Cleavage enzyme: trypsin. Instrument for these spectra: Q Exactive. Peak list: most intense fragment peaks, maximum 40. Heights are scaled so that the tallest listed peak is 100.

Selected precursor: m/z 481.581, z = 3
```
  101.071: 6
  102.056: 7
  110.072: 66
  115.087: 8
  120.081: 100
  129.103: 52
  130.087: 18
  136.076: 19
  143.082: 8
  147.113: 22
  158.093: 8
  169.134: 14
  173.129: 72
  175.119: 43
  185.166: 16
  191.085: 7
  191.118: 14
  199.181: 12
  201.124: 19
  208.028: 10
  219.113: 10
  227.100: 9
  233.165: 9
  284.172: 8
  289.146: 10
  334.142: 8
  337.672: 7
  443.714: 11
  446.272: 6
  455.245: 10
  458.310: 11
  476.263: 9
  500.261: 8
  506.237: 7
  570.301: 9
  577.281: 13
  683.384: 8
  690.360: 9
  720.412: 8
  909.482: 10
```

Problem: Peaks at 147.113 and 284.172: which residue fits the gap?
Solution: gap=137.059; residue=histidine (H); residue mass=137.059

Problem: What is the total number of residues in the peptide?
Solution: 13 residues in total.

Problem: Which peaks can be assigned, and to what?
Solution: y1 +K = 147.11; y2 +H = 284.17; y5 +NAT = 570.30; y6 +I = 683.38; y8 +PE = 909.48; y8++ = 455.25; b2 +SL = 201.12; y1-H2O = 129.10; y1-NH3 = 130.09; a2 = 173.13; int. FA-CO = 191.12; int. FA = 219.11; int. FAD = 334.14; immonium E = 102.06; immonium H = 110.07; immonium F = 120.08

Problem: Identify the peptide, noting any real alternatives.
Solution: SLFADPEINATHK (confidence 0.99)